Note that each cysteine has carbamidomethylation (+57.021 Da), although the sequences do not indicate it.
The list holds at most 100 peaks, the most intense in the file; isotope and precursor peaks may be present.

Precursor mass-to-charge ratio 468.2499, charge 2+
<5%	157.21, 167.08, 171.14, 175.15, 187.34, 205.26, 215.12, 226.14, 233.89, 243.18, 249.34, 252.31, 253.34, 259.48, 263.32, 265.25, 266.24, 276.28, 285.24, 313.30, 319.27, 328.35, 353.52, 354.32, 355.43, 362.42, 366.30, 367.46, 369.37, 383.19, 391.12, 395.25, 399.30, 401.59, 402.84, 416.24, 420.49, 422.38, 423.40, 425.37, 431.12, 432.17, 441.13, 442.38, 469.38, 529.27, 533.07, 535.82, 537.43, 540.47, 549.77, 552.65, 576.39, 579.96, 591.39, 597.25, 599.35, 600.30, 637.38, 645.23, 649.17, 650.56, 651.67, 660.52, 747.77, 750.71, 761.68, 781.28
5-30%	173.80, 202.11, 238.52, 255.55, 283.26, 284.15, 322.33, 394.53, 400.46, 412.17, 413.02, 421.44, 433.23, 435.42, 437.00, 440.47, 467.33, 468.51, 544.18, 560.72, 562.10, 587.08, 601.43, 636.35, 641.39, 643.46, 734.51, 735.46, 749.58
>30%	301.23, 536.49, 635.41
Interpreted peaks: 175.15 is y1; 202.11 is b2; 283.26 is b3-H2O; 301.23 is b3; 322.33 is y2; 421.44 is y3; 422.38 is y3 isotope; 536.49 is y4; 537.43 is y4 isotope; 635.41 is y5; 636.35 is y5 isotope; 734.51 is y6; 735.46 is y6 isotope
Candidates:
1. NSVVDVFR - 99%
Modifications: none | Elemental formula: C41H66N12O13 | Precursor mass error: -2.1 ppm | Neutral mass: 934.485 Da | Order not shown by the fragments: N1-S2

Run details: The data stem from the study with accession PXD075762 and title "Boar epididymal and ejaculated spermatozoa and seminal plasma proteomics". Biological source: Sus scrofa domesticus. The study characterises the proteomes of boar epididymal spermatozoa, ejaculated spermatozoa and seminal plasma to identify seminal plasma proteins bound to ejaculated sperm. Pooled samples from several boars were separated by SDS-PAGE into 20 gel bands each, and each band was analysed by nanoLC-MS/MS, in technical triplicate for the sperm samples. SDS protein extraction, SDS-PAGE (4-20%) cut into 20 bands, in-gel digestion, C18 zip-tip cleanup; nanoLC (PepMap C18 50 cm, 90 min gradient) on LTQ Orbitrap Velos, positive DDA top-20 CID. Sample conditions: strain: Pietrain; material: epididymal spermatozoa; health: mature fertile; fraction: gel band 15; extract: SDS extraction, SDS-PAGE in-gel tryptic digest. Enzyme used for proteolysis: trypsin. Instrument used: LTQ Orbitrap Velos. Fragmentation used: CID. Expect fragment mass errors of up to 0.5 m/z.